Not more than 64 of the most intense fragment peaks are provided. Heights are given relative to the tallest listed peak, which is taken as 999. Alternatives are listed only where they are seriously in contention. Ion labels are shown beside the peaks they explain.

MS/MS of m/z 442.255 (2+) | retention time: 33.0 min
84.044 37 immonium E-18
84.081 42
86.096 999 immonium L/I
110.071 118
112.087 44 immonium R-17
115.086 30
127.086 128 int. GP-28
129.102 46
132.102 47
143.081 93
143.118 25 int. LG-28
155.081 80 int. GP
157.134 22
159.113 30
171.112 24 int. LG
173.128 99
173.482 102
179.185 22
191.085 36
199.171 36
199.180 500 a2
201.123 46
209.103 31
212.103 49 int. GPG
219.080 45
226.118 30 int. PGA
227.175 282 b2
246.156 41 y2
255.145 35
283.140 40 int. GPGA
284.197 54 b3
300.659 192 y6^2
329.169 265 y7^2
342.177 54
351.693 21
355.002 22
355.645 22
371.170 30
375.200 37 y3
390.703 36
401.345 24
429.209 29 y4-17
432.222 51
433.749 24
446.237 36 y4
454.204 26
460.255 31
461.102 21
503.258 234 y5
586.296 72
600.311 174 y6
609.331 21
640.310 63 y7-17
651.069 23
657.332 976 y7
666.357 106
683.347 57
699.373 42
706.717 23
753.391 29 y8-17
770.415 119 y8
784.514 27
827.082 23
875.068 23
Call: LLGPGAERA
Estimated confidence: 99%
Other possibilities: nothing close
Mods: none
Molecular formula: C38H66N12O12
Theoretical neutral mass: 882.4923 Da
Matched intensity: 73%
Source protein: Chromodomain Y-like protein (CDYL, Q9Y232)
Species: Homo sapiens
Neutral mass: 882.495 Da
Order not fixed by the main ion series: R8-A9

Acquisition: Sample from Homo sapiens. Sample conditions: run type: fraction series; strain: SK-N-MC expressing HLA-A*02:01; material: cells; health: Ewing sarcoma; treatment: interferon gamma; dose: 100 IU/mL; time: 24 h; extract: HLA class I peptides (bb7.2 immunoprecipitation); fraction: 2. Undigested sample; no protease applied. Instrument: Orbitrap Fusion; fragmentation: HCD.